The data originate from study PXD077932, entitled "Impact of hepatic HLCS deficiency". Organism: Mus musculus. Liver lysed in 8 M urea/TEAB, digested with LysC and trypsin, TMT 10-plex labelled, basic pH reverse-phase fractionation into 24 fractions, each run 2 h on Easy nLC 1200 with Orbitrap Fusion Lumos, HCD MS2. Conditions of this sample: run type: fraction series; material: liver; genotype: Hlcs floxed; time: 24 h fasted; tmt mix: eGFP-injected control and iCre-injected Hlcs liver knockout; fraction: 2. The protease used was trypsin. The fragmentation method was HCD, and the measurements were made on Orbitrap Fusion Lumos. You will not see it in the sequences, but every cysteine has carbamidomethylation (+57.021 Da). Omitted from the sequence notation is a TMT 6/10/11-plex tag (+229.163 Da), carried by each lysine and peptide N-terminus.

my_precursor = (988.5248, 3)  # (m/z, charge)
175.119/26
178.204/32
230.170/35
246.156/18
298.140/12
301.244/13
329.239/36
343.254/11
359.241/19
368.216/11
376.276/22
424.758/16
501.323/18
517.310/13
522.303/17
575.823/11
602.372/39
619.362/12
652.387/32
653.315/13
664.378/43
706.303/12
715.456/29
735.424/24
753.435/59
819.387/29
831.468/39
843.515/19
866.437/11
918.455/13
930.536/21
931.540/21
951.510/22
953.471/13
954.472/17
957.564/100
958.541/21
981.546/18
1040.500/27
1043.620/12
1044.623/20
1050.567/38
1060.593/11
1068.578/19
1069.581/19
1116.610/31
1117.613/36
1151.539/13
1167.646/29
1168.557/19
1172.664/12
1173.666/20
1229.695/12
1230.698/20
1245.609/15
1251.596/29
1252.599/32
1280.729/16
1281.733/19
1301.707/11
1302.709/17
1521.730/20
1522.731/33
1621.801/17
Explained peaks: y1 +R (175.12), y2 +A (246.16), y3 +I (359.24), y5 +GT (517.31), y8 +SNL (831.47), y9 +V (930.54), y10 +L (1043.62), y11 +E (1172.66), y12 +E (1301.71), b3 +GTI (501.32), b4 +T (602.37), b5 +I (715.46), b6 +Q (843.52), b7 +D (958.54), b9 +TG (1116.61), b10 +I (1229.70), whole tag (230.17), y9 isotope (931.54), b9 isotope (1117.61), y12 isotope (1302.71)
Sequence: GTITIQDTGIGM[Oxidation]TQEELVSNLGTIAR (very strong)
Molecular formula: C122[13C]4H216N33[15N]O45S
Precursor error: +1.4 ppm
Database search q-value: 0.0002
Species: Mus musculus
Order taken from the database: G1-I3, T8-G9, G11-Q14, S19-L21, G22-T23
Another precursor seems to contribute: VPPETIDSVIVGNVM[Oxidation]QSSSDAAYLAR (3+), giving y4 (522.30), b4 (652.39), y6 (664.38), b5 (753.44), y8 (866.44), y9 (953.47), b7 (981.55), y10 (1040.50), b8 (1068.58), b9 (1167.65), y11 (1168.56), b10 (1280.73)